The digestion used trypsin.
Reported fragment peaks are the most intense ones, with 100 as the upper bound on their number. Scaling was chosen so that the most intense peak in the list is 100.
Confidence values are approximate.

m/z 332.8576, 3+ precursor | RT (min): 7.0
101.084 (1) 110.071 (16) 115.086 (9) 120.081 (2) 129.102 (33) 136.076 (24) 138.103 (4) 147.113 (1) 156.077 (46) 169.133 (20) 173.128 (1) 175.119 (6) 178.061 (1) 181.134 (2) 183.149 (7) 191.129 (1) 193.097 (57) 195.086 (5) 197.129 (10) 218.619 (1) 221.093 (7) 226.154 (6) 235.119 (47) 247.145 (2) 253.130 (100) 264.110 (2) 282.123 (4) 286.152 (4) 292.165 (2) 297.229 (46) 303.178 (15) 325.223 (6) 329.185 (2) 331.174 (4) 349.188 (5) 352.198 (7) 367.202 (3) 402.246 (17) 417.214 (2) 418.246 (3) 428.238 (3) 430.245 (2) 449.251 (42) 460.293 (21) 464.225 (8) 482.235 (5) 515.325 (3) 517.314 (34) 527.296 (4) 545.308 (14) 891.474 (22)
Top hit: GHSLSLVQR (prob. 90%)
PTMs: none
Explained intensity: 12%
Backbone bonds with an ion: 6 of 8
Explained peaks:
| m/z | ion |
|---|---|
| 110.071 | immonium H |
| 175.119 | y1 |
| 195.086 | b2 |
| 264.110 | b3-H2O |
| 282.123 | b3 |
| 286.152 | y2-NH3 |
| 303.178 | y2 |
| 402.246 | y3 |
| 464.225 | b5-H2O |
| 482.235 | b5 |
| 515.325 | y4 |